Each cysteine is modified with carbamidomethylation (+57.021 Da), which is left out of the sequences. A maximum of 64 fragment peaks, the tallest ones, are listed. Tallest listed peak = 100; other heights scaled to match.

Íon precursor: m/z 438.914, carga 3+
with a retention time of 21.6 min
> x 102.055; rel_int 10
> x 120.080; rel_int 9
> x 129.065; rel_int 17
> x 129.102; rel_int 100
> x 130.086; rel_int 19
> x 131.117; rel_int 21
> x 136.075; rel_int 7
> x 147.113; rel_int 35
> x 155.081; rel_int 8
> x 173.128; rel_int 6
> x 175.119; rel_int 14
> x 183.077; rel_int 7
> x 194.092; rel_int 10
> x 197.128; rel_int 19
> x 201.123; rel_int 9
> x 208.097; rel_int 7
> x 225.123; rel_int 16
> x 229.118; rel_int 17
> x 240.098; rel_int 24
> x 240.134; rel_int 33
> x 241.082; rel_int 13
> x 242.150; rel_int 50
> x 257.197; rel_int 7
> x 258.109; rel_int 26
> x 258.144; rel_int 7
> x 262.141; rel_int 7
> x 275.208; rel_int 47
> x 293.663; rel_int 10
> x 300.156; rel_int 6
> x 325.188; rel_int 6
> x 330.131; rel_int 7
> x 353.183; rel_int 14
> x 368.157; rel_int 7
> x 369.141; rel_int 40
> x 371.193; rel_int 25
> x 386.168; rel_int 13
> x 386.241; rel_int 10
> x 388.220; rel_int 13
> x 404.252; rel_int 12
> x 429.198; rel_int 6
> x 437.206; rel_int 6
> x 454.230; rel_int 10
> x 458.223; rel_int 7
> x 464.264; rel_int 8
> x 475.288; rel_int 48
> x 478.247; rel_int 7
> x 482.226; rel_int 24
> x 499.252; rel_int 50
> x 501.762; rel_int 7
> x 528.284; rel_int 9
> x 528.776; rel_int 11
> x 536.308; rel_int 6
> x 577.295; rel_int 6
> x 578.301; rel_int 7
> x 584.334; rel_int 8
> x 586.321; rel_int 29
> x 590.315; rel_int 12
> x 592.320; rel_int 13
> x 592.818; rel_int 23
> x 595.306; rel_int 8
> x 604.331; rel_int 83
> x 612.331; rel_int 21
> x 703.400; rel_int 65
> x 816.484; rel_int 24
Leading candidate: LQEQIVEAEKK
Assignment confidence: high
Elemental formula: C57H99N15O20 | Explained intensity: 76% | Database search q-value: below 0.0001 | From protein: Uncharacterized protein (KIW84_074098, A0A9D4VSV0) | Protein positions: 142-152 | Organism: Pisum sativum | Residues the ladder does not order: L1-Q2
Assigned peaks:
147.113 → y1
275.208 → y2
404.252 → y3
475.288 → y4
604.331 → y5
703.400 → y6
816.484 → y7
242.150 → b2
371.193 → b3
499.252 → b4
612.331 → b5
129.102 → y1-H2O
130.086 → y1-NH3
257.197 → y2-H2O
386.241 → y3-H2O
586.321 → y5-H2O
293.663 → y5-H2O^2+
464.264 → y8-NH3^2+
592.320 → y10-H2O^2+
592.818 → y10-NH3^2+
225.123 → b2-NH3
353.183 → b3-H2O
482.226 → b4-NH3
595.306 → b5-NH3
201.123 → int. VE-CO
229.118 → int. VE
240.098 → int. QE-H2O
240.134 → int. EK-H2O
258.109 → int. QE
258.144 → int. EK
300.156 → int. VEA
330.131 → int. EAE
368.157 → int. QEQ-H2O
386.168 → int. QEQ
429.198 → int. VEAE
458.223 → int. EAEK
102.055 → E immonium

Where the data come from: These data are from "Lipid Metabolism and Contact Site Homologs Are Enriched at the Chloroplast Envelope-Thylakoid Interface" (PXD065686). The analysed material came from Lathyrus oleraceus. Experimental condition: material: chloroplast membrane fraction; extract: sucrose gradient membrane fraction, in-gel tryptic digest. Proteins were subjected to digestion with trypsin. Run on Orbitrap Eclipse.